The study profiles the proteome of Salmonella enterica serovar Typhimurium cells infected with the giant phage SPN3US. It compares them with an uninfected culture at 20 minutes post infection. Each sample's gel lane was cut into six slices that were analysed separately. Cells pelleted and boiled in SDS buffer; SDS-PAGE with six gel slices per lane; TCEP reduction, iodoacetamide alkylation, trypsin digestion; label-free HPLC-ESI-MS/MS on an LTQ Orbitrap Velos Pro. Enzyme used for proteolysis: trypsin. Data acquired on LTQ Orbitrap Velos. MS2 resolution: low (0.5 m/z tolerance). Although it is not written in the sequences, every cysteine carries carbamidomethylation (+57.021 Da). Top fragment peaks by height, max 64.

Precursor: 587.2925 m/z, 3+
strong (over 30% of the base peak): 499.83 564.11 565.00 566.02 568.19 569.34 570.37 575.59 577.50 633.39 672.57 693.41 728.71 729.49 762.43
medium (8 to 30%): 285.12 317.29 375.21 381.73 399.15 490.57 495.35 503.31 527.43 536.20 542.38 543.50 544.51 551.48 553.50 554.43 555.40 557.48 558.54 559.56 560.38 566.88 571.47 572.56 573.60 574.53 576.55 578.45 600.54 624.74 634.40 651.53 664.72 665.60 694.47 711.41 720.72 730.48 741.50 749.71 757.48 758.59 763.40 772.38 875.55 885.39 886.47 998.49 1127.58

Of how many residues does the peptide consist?
15 residues in total.

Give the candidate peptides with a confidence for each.
ESAEPEELIEPFLTR (99%)

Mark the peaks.
317.29 y(5)++; 381.73 y(6)++; 399.15 b(4)-H2O; 499.83 b(9)++; 536.20 y(4); 555.40 b(10)-H2O++; 559.56 y(9)++; 564.11 b(10)++; 633.39 y(5); 634.40 y(5) iso1; 672.57 y(11)++; 762.43 y(6); 763.40 y(6) iso1; 772.38 b(7) or y(13)++; 875.55 y(7); 885.39 b(8); 886.47 b(8) iso1; 998.49 b(9); 1127.58 b(10)

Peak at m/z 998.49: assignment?
The ion at m/z 998.49 is b(9), corresponding to the first 9 residues (ESAEPEELI), charge 1+.

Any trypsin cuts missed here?
None present.

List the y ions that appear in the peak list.
y4, y5, y6, y7, y9 and y11.